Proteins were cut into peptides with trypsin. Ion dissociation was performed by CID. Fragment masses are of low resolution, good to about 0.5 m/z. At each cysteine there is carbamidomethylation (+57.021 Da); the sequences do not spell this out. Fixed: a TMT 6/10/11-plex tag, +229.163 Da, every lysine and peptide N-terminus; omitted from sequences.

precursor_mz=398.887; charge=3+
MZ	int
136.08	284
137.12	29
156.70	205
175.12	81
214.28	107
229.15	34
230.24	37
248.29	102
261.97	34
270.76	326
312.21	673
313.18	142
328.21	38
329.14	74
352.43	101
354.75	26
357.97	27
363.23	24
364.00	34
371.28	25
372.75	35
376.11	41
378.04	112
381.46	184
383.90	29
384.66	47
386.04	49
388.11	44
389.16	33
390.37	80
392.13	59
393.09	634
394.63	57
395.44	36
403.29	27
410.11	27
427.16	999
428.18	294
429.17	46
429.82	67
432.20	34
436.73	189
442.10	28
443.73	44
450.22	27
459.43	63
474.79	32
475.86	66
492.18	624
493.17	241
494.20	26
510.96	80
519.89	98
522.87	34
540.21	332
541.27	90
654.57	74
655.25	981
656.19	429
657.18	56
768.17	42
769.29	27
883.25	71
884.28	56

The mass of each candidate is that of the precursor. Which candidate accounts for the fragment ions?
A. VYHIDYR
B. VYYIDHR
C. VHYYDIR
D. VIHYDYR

B: VYYIDHR. b and y ions matched: 7 for A, 14 for B, 4 for C and 6 for D.

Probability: 0.99
Peaks accounted for: 427.16 (y3+) | 655.25 (b3+) | 312.21 (y2+) | 393.09 (precursor-H2O+++) | 492.18 (b2+) | 656.19 (b3+ 13C) | 540.21 (y4+) | 270.76 (y4++) | 428.18 (y3+ 13C) | 136.08 (imm(Y)) | 493.17 (b2+ 13C) | 156.70 (y2++) | 214.28 (y3++) | 352.43 (y5++) | 541.27 (y4+ 13C) | 175.12 (y1+) | 510.96 (b6++) | 329.14 (b1+)